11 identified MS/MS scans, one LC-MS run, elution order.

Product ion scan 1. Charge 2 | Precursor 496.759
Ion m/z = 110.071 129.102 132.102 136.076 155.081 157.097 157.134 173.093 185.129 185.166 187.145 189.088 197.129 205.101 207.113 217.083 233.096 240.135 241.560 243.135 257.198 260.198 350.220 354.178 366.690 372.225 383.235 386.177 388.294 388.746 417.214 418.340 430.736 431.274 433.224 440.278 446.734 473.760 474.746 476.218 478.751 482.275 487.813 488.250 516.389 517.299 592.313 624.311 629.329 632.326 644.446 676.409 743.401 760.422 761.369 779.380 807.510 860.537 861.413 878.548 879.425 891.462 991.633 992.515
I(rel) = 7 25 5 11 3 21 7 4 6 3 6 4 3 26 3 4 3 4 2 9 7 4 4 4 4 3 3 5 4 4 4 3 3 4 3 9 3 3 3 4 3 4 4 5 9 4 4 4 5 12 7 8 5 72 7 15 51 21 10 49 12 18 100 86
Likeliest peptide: TMKDKQEL, probability 0.99
Identified fragments: 132.102 y(1); 205.101 a(2); 233.096 b(2); 243.135 y(2)-H2O; 366.690 b(6)^2; 372.225 internal-KDK; 476.218 b(4); 488.250 precursor-NH3^2; 517.299 y(4); 632.326 y(5); 743.401 y(6)-NH3; 760.422 y(6); 861.413 b(7); 891.462 y(7); 992.515 precursor
Probably co-isolated: IAYQKKKL/2 at m/z 496.32, with 185.129 b(2); 260.198 y(2); 388.294 y(3); 516.389 y(4); 644.446 y(5); 807.510 y(6); 860.537 b(7); 878.548 y(7)

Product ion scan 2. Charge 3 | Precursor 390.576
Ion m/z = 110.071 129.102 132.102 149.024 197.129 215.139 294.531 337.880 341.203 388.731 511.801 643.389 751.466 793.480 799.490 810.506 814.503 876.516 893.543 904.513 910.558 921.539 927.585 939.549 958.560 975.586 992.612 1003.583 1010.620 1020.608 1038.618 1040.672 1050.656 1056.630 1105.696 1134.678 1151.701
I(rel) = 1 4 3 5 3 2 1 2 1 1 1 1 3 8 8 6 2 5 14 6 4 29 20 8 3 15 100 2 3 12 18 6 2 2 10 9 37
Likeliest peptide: ELKRQRQVL, probability 0.99
Identified fragments: 132.102 y(1); 215.139 a(2); 643.389 y(5); 793.480 b(6)-H2O; 799.490 y(6); 910.558 y(7)-NH3; 921.539 b(7)-H2O; 927.585 y(7); 939.549 b(7); 1010.620 a(8); 1020.608 b(8)-H2O; 1038.618 b(8); 1040.672 y(8)

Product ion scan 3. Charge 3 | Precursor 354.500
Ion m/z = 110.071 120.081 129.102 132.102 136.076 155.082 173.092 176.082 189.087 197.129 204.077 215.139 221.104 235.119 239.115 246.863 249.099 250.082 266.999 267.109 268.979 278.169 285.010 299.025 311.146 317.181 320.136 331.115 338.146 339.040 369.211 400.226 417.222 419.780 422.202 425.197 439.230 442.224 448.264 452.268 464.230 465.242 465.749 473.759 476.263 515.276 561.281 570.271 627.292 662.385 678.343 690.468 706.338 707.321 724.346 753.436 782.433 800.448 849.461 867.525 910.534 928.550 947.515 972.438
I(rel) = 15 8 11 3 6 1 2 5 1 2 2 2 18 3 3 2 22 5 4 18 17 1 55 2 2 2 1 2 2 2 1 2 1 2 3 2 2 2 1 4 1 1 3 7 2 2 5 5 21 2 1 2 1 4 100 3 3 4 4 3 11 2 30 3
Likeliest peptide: AEHPGMRTY, probability 0.99
Identified fragments: 110.071 imm. H; 136.076 imm. Y; 173.092 a(2); 320.136 b(3)-H2O; 338.146 b(3); 422.202 y(3)-NH3; 439.230 y(3); 442.224 internal-PGMR; 570.271 y(4); 627.292 y(5); 706.338 y(6)-H2O; 707.321 y(6)-NH3; 724.346 y(6); 972.438 y(8)-H2O

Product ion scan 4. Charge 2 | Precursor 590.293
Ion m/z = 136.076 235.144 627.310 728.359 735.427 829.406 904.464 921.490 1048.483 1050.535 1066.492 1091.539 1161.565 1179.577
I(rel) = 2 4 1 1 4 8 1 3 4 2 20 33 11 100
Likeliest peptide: EEADRYQRL, probability 0.90
Identified fragments: 136.076 imm. Y; 735.427 y(5); 904.464 y(7)-NH3; 921.490 y(7); 1048.483 b(8); 1050.535 y(8); 1179.577 precursor

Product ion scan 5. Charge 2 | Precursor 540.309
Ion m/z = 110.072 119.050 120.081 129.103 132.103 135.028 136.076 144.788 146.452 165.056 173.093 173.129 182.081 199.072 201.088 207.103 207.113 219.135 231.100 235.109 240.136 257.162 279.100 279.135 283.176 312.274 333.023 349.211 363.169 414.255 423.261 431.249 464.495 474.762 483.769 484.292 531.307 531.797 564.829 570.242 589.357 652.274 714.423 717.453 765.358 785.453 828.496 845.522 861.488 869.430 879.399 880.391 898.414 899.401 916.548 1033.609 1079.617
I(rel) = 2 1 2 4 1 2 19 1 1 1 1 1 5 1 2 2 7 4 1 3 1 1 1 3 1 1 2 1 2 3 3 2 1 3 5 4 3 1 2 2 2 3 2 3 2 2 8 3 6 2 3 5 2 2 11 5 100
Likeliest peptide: YAQKKIESL, probability 0.99
Identified fragments: 132.103 y(1); 136.076 imm. Y; 207.113 a(2); 219.135 y(2); 235.109 b(2); 363.169 b(3); 414.255 y(7)-H2O^2; 423.261 y(7)^2; 431.249 b(7)^2; 474.762 b(8)^2; 531.307 precursor-H2O^2; 531.797 precursor-NH3^2; 589.357 y(5); 717.453 y(6); 845.522 y(7); 861.488 b(7); 916.548 y(8); 1079.617 precursor

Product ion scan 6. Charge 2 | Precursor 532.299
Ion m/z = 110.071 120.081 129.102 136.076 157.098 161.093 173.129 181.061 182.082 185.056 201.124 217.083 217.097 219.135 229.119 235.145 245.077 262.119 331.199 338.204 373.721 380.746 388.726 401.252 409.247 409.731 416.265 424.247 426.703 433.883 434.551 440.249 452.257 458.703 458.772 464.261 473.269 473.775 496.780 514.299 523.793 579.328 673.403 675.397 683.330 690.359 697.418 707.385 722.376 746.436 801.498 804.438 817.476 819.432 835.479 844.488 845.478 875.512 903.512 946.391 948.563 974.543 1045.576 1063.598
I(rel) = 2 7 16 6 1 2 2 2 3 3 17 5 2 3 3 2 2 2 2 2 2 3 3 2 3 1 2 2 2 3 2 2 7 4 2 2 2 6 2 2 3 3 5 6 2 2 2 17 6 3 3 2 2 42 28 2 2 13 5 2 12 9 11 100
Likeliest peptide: DLKQRYVAA, probability 0.99
Identified fragments: 136.076 imm. Y; 161.093 y(2); 201.124 a(2); 229.119 b(2); 409.731 y(7)-NH3^2; 452.257 b(7)^2; 579.328 y(5); 690.359 y(6)-NH3; 707.385 y(6); 804.438 b(6); 835.479 y(7); 875.512 a(7); 903.512 b(7); 948.563 y(8); 974.543 b(8); 1063.598 precursor

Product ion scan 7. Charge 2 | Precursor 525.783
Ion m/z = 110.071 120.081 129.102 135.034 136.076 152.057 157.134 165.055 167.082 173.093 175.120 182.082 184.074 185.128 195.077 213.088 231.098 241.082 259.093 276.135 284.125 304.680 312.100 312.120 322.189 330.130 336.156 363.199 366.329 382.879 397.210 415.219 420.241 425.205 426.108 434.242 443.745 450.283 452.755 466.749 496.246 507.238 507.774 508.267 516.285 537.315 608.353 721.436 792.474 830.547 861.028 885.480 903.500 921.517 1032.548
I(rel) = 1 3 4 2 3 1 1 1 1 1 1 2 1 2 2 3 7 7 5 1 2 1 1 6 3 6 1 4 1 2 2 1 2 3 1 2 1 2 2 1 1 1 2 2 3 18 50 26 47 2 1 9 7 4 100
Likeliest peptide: EEALASKRF, probability 0.99
Identified fragments: 120.081 imm. F; 157.134 internal-AL-CO; 185.128 internal-AL; 231.098 a(2); 241.082 b(2)-H2O; 259.093 b(2); 304.680 y(5)^2; 312.120 b(3)-H2O; 322.189 y(2); 330.130 b(3); 425.205 b(4)-H2O; 434.242 b(8)-H2O^2; 450.283 y(3); 496.246 b(5)-H2O; 537.315 y(4); 608.353 y(5); 721.436 y(6); 792.474 y(7); 885.480 b(8); 903.500 y(8)-H2O; 921.517 y(8)

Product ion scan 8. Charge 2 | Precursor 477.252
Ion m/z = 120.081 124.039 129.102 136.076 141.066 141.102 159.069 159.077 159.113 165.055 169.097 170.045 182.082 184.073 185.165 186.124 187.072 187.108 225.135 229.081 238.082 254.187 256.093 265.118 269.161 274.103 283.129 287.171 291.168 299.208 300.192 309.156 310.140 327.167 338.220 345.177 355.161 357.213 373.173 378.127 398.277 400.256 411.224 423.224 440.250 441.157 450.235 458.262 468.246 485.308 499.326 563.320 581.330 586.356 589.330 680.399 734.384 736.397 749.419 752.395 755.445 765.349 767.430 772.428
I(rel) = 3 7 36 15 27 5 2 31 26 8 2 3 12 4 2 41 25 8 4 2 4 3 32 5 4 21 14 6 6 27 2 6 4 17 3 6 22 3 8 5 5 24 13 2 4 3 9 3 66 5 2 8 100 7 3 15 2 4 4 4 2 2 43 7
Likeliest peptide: GESVIGKTY, probability 0.99
Identified fragments: 136.076 imm. Y; 159.077 a(2); 159.113 internal-SV-CO; 169.097 internal-SV-H2O; 182.082 y(1); 186.124 internal-GK; 187.072 b(2); 187.108 internal-SV; 256.093 b(3)-H2O; 265.118 y(2)-H2O; 269.161 internal-GKT-H2O; 274.103 b(3); 283.129 y(2); 287.171 internal-GKT; 291.168 y(5)^2; 299.208 internal-IGK; 300.192 internal-SVI; 345.177 a(4); 355.161 b(4)-H2O; 357.213 internal-SVIG; 373.173 b(4); 398.277 internal-VIGK; 400.256 internal-IGKT; 411.224 y(3); 450.235 y(4)-H2O; 468.246 y(4); 563.320 y(5)-H2O; 581.330 y(5); 680.399 y(6); 749.419 y(7)-H2O; 767.430 y(7); 772.428 b(8)

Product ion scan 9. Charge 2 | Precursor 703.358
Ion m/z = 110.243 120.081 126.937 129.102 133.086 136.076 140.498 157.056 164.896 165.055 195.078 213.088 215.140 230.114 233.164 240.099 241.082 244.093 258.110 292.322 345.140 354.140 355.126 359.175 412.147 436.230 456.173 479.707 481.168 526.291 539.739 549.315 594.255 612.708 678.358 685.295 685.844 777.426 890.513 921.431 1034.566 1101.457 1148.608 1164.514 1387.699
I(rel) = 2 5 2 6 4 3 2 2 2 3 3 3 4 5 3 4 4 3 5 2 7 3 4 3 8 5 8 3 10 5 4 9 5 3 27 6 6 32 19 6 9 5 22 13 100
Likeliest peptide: QENGSLVEIRNF, probability 0.99
Identified fragments: 120.081 imm. F; 230.114 a(2); 240.099 b(2)-H2O; 241.082 b(2)-NH3; 244.093 internal-EN; 258.110 b(2); 354.140 b(3)-H2O; 355.126 b(3)-NH3; 412.147 b(4)-NH3; 436.230 y(3); 549.315 y(4); 678.358 y(5); 777.426 y(6); 890.513 y(7); 1034.566 y(9); 1148.608 y(10)

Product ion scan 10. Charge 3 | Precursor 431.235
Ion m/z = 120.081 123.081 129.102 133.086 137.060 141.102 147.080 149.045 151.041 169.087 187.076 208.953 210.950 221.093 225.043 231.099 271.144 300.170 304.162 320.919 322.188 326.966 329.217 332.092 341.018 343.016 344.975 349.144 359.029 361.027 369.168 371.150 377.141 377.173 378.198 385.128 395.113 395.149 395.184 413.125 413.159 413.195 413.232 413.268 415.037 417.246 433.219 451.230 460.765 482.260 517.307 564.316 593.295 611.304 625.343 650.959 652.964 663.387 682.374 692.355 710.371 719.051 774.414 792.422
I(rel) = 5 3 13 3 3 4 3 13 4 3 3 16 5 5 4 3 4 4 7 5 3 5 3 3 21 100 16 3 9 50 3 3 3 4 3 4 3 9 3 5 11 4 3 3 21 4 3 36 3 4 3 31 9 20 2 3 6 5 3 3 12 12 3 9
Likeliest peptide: EELKEVIERF, probability 0.99
Identified fragments: 120.081 imm. F; 231.099 a(2); 322.188 y(2); 433.219 y(3)-H2O; 451.230 y(3); 460.765 y(7)^2; 482.260 b(4)-H2O; 517.307 y(8)^2; 564.316 y(4); 611.304 b(5)-H2O; 663.387 y(5); 710.371 b(6)-H2O; 774.414 y(6)-H2O; 792.422 y(6)

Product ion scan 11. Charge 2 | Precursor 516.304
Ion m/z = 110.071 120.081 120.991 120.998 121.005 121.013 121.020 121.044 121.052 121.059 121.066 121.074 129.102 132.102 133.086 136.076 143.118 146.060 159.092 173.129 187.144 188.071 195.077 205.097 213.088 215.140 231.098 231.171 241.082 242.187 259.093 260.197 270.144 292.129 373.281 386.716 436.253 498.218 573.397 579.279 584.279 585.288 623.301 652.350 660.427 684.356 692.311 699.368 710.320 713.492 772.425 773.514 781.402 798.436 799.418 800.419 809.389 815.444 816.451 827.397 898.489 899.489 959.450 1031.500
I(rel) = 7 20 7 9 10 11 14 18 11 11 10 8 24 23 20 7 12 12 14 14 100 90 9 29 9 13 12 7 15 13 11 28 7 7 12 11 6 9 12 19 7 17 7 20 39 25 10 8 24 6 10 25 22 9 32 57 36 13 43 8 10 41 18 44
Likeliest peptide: EELSSILKL, probability 0.90
Identified fragments: 132.102 y(1); 231.098 a(2); 241.082 b(2)-H2O; 242.187 y(2)-H2O; 259.093 b(2); 260.197 y(2); 373.281 y(3); 573.397 y(5); 660.427 y(6); 773.514 y(7)

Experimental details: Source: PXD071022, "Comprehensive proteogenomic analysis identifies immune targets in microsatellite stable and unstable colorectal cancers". Taxonomy: Homo sapiens. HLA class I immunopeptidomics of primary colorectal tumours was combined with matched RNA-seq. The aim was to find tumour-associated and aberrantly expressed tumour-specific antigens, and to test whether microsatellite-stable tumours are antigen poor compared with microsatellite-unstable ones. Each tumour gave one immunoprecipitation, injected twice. Conditions of this sample: material: primary tumor tissue (colon); clinical group: colorectal signet ring cell carcinoma; extract: HLA class I peptides (W6/32 immunoprecipitation). Digestion: none; peptides measured without protease treatment. Instrument = Orbitrap Ascend.